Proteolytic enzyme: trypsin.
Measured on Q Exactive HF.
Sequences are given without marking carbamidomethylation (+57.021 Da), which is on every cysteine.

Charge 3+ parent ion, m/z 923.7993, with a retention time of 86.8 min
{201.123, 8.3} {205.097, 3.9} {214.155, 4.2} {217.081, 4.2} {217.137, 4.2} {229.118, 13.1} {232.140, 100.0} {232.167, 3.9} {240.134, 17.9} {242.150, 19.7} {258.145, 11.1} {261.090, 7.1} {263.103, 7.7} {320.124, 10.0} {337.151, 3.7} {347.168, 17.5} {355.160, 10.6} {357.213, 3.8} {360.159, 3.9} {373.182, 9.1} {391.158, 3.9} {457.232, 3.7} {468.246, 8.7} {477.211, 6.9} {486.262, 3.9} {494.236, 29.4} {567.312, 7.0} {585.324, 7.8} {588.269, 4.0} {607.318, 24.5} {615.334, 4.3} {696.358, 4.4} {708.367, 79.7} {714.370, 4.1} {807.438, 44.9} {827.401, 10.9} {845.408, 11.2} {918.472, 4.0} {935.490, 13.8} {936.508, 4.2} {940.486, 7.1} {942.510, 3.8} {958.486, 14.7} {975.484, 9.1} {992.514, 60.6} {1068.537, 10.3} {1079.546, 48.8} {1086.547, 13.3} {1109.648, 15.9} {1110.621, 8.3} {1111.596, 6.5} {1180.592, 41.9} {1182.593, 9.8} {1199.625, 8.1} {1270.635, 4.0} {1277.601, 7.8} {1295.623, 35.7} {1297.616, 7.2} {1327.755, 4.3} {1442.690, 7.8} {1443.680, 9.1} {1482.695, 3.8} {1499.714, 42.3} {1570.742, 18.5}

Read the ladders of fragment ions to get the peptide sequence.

Precursor neutral mass is 2768.376 Da (m/z 923.7993, charge state 3+).

y-ion series, C-terminus onward, starting at 19.018 (water plus a proton):
y2 232.140: +213.122 = a gap consistent with G + R, or N + V
y3 347.168: +115.028 = D
y4 494.236: +147.068 = F
y5 607.318: +113.082 = L/I
y6 708.367: +101.049 = T
y7 807.438: +99.071 = V
y8 935.490: +128.052 = Q
y9 992.514: +57.024 = G
y10 1079.546: +87.032 = S
y11 1180.592: +101.046 = T
y12 1295.623: +115.031 = D
y13 1442.690: +147.067 = F
y14 1499.714: +57.024 = G
y15 1570.742: +71.028 = A
From the end of the y ladder to the whole peptide (MH+): 1198.64 = a gap, left open

b-ion ladder, read starting at the N-terminus, from a single proton (1.007):
b2 258.145: +257.138 = a gap consistent with E + K, or R + T
b4 486.262: +228.117 = a gap consistent with D + L/I, or E + V
b5 585.324: +99.062 = V
b6 714.370: +129.046 = E
b7 845.408: +131.038 = M
b8 958.486: +113.078 = L/I
b9 1086.547: +128.061 = Q
b10 1199.625: +113.078 = L/I

Putting the steps together: <257.138><228.117>VEMLQLAGFDTSGQVTLFD<213.122>. This is not a full sequence. Mass does not tell L from I, so L stands for either.

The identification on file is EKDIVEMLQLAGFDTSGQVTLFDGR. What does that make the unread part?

- EK: calculated 257.138, observed 257.138
- DI: calculated 228.111, observed 228.117
- GR: calculated 213.123, observed 213.122
Its calculated mass is 2768.369 Da, and the precursor gives 2768.376.

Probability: 99%
Assigned peaks: internal-VT at 201.123, internal-GF at 205.097, internal-LQ-CO at 214.155, internal-DT at 217.081, internal-DI at 229.118, y2 at 232.140, b2-H2O at 240.134, internal-LQ at 242.150, b2 at 258.145, internal-EM at 261.090, internal-FD at 263.103, internal-GFD at 320.124, y3 at 347.168, b3-H2O at 355.160, internal-KDI at 357.213, internal-VEM at 360.159, internal-AGFD at 391.158, internal-DIVE at 457.232, y8 2+ at 468.246, y4-NH3 at 477.211, b4 at 486.262, y4 at 494.236, b5-H2O at 567.312, b5 at 585.324, y5 at 607.318, b6-H2O at 696.358, y6 at 708.367, b6 at 714.370, y7 at 807.438, b7-H2O at 827.401, b7 at 845.408, y8-NH3 at 918.472, y8 at 935.490, b8-H2O at 940.486, b8 at 958.486, y9-NH3 at 975.484, y9 at 992.514, b9-H2O at 1068.537, y10 at 1079.546, b9 at 1086.547, y11 at 1180.592, b10-NH3 at 1182.593, b10 at 1199.625, y12-H2O at 1277.601, y12 at 1295.623, y13 at 1442.690, y14-NH3 at 1482.695, y14 at 1499.714, y15 at 1570.742